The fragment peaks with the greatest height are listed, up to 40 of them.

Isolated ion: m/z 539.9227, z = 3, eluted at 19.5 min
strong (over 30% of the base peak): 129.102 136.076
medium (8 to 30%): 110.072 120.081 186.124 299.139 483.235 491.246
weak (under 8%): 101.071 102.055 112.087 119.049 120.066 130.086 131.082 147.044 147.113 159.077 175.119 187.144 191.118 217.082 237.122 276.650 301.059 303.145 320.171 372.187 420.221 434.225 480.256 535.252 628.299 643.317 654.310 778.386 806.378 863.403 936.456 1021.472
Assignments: 120.066 is y1; 434.225 is y4; 491.246 is y5; 654.310 is y6; 483.235 is b3; 806.378 is b6; 863.403 is b7; 102.055 is y1-18; 217.082 is y2-18; 237.122 is y5-18(2+); 299.139 is a2; 778.386 is a6; 131.082 is GT-28 internal; 159.077 is GT internal; 186.124 is GK internal; 320.171 is YR internal; 372.187 is GKAD internal; 420.221 is YGKA internal; 480.256 is RPPE internal; 112.087 is imm(R-17); 136.076 is imm(Y)
Possible identities:
- YYRPPEGTYGKADT, almost certain, 99%
Mods: none
Elemental formula: C73H104N18O24
Theoretical neutral mass: 1616.7471 Da
Precursor error: -0.5 ppm
Matched intensity: 63%
Bond coverage: 7 of 13
From protein: Inositol polyphosphate 4-phosphatase type II (INPP4B, O15327)
Taxon: Homo sapiens
Precursor neutral mass: 1616.746 Da

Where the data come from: The sample analysed here came from Homo sapiens. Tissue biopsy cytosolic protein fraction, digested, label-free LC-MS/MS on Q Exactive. Conditions of this sample: material: breast tumor biopsy tissue; clinical group: breast adenocarcinoma. Ion dissociation was performed by HCD.